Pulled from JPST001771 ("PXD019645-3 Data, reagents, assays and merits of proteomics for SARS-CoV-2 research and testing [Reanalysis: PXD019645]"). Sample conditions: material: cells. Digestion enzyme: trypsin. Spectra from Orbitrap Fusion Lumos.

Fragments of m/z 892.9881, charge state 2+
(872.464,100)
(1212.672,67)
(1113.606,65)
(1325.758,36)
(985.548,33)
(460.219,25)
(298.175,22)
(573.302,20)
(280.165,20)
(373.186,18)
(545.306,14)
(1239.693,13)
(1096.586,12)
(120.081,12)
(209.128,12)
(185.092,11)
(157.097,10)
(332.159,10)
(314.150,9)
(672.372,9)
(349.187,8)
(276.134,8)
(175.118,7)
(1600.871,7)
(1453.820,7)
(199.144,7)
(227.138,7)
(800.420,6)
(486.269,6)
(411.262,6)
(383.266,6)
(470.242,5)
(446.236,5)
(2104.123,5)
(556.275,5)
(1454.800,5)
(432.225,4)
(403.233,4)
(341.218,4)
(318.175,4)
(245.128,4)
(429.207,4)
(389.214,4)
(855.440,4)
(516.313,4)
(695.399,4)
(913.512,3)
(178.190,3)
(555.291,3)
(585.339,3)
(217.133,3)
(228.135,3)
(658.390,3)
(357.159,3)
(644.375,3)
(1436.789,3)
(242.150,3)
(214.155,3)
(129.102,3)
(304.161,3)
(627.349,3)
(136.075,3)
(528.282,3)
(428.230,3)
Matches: {"SPFQLVQIPC(cam)VIVER": "99%"}
PTMs: carbamidomethylation on C10
Formula: C81H133N21O22S
Theoretical neutral mass: 1783.9655 Da
Fragment matches: F immonium (120.081), a2 (157.097), y1 (175.118), b2 (185.092), internal QL-CO (214.155), internal PF-CO (217.133), internal VQ (228.135), internal QL (242.150), internal PF (245.128), internal FQ (276.134), y2 (304.161), b3-H2O (314.150), b3 (332.159), internal QLV (341.218), internal PC(cam)V (357.159), internal PFQ (373.186), y3 (403.233), a4 (432.225), b4 (460.219), internal IPC(cam)V (470.242), internal PFQL (486.269), y4 (516.313), a5 (545.306), b5-H2O (555.291), b5-NH3 (556.275), b5 (573.302), internal PFQLV (585.339), a6 (644.375), b6 (672.372), y7-NH3 (855.440), y7 (872.464), b8 (913.512), y8 (985.548), y9-NH3 (1096.586), y9 (1113.606), y10 (1212.672), y11 (1325.758), y12-NH3 (1436.789), y12 (1453.820), y13 (1600.871)